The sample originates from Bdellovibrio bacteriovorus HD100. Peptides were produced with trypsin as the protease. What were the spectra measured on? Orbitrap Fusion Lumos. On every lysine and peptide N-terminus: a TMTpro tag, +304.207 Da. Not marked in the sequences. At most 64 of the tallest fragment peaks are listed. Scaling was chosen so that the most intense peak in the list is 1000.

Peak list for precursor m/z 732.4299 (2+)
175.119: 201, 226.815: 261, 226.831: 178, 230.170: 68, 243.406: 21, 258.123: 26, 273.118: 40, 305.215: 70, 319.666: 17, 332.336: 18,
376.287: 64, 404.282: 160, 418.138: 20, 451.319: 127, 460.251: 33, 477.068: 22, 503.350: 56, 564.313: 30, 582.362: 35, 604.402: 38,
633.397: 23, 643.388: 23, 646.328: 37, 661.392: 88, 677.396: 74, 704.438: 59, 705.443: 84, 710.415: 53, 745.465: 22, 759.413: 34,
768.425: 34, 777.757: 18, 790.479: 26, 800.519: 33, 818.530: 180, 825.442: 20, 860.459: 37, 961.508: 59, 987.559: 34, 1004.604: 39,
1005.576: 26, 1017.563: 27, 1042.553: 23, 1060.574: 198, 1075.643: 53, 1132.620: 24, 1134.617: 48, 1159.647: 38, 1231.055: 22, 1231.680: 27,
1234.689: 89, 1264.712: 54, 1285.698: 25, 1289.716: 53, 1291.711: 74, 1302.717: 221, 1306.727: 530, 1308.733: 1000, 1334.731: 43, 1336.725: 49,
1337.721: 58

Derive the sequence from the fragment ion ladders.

The uncharged mass of the precursor at m/z 732.4299 (2+) is 1462.845 Da.

The y series goes from the C-terminus, and its starting value is water plus a proton (19.018):
y1 175.119: +156.101 = R
y ion 460.251: +285.132 = maybe E + R, or V + W; order not shown
y ion 646.328: +186.077 = W
y ion 759.413: +113.085 = L/I
y ion 860.459: +101.046 = T
y ion 961.508: +101.049 = T
y ion 1060.574: +99.066 = V
How far from the last y ion to MH+? 403.28 = V with the terminal +304.21

b ladder (N-terminus first), start = proton (1.007):
b1 404.282: +403.275 = V with the terminal +304.21
b2 503.350: +99.068 = V
b3 604.402: +101.052 = T
b4 705.443: +101.041 = T
b5 818.530: +113.087 = L/I
b6 1004.604: +186.074 = W
b7 1075.643: +71.039 = A
Final b -> MH+ less water: 370.20 = a gap that this step does not resolve

Across the two ladders, b 1075.643 to the complement of y 175.119: 214.10 = maybe D + V; order not shown

Together the steps give VVTTLWA(214.10 Da)R, with each open stretch written as its mass. L stands for leucine or isoleucine, which have the same mass.

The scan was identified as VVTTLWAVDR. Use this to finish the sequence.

VD accounts for the 214.10 gap (calc. 214.095).
Total: 1462.847 Da calculated, 1462.845 Da from the precursor.

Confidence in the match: near certain
Peak identities: 175.119 [y1], 273.118 [y2-NH3], 305.215 [tag ion], 376.287 [a1], 404.282 [b1], 460.251 [y4], 503.350 [b2], 604.402 [b3], 646.328 [y5], 705.443 [b4], 759.413 [y6], 800.519 [b5-H2O], 818.530 [b5], 860.459 [y7], 961.508 [y8], 1004.604 [b6], 1060.574 [y9], 1075.643 [b7]